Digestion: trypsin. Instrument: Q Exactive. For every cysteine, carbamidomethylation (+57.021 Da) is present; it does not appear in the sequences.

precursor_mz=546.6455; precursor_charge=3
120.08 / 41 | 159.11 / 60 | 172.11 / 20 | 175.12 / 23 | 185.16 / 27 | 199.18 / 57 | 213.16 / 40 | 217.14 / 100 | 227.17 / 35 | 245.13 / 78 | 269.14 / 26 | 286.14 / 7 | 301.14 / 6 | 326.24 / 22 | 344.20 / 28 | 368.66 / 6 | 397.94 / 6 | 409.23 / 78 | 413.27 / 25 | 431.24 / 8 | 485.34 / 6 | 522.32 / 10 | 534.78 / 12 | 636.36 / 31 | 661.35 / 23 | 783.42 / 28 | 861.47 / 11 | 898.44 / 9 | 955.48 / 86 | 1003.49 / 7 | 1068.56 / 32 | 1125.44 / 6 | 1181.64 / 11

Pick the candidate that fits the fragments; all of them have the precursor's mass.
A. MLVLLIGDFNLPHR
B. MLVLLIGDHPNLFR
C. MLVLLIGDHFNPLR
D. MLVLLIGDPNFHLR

A, peptide MLVLLIGDFNLPHR. Matching b and y ions: 12 for A, 9 for B, 9 for C and 9 for D.

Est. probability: 0.99
Peak annotations: F immonium at 120.08 | y1 at 175.12 | internal-LV-CO at 185.16 | internal-LL-CO at 199.18 | internal-LV at 213.16 | a2 at 217.14 | internal-LL at 227.17 | b2 at 245.13 | internal-IGD at 286.14 | internal-LVL at 326.24 | b3 at 344.20 | y3 at 409.23 | y4 at 522.32 | y9++ at 534.78 | y5 at 636.36 | y6 at 783.42 | y7 at 898.44 | y8 at 955.48 | y9 at 1068.56 | y10 at 1181.64